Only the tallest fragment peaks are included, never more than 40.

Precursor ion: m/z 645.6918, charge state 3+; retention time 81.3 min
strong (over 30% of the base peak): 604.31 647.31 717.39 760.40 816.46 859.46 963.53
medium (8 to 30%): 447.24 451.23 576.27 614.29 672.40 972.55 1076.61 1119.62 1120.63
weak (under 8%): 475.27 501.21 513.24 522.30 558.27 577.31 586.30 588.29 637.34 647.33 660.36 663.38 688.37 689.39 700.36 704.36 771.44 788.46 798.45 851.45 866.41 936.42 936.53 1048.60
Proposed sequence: KGAAFELVFIVLAEHYK
Confidence: 0.99
PTMs: none; Calculated monoisotopic mass: 1934.0666 Da; Explained intensity: 83%; Cleavages seen: 10 of 16; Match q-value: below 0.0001; Organism: Homo sapiens; Order taken from the database: K1-F5, H15-K17
Peak identities: 447.24 y3; 451.23 internal LAEH; 475.27 b5; 501.21 internal AEHY; 558.27 y4-H2O; 576.27 y4; 586.30 b6-H2O; 604.31 b6; 647.31 y5; 700.36 b7-NH3; 717.39 b7; 760.40 y6; 788.46 a8; 798.45 b8-H2O; 816.46 b8; 859.46 y7; 963.53 b9; 972.55 y8; 1076.61 b10; 1119.62 y9

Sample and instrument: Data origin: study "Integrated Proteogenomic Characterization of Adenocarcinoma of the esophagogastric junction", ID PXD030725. The specimen is from Homo sapiens. Sample conditions: material: esophagogastric junction tissue. The proteins were cleaved with trypsin. Instrument of acquisition: autoflex.